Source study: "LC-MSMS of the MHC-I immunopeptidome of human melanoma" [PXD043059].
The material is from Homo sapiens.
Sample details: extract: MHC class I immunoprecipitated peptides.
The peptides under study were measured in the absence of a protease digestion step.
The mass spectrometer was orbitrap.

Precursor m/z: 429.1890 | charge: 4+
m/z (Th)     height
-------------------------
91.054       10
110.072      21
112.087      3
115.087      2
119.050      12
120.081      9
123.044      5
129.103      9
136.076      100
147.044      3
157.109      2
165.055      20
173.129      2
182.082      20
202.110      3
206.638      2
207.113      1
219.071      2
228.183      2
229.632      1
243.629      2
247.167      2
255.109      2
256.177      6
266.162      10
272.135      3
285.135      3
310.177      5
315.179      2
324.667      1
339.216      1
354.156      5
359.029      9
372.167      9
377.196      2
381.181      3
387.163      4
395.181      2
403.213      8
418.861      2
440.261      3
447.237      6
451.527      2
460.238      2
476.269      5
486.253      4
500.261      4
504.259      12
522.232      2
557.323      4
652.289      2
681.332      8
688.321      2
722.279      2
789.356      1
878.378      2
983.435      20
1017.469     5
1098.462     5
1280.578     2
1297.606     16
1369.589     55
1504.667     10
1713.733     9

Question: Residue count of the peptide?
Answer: It has 13 residues.

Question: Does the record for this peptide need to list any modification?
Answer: No.

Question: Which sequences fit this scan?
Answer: RGYDRGYDDRDYY, firm, 99%

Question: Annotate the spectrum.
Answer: 112.087 (R-17 immonium) | 136.076 (Y immonium) | 182.082 (y1) | 272.135 (int. DR) | 324.667 (b5^2+) | 377.196 (b3) | 387.163 (int. DDR) | 418.861 (b10^3+) | 688.321 (b6-17) | 983.435 (b8) | 1098.462 (b9) | 1369.589 (b11) | 1713.733 (prec)

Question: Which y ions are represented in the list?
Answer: y1.

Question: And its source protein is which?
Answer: Transformer-2 protein homolog beta (TRA2B, P62995), residues 224 to 236.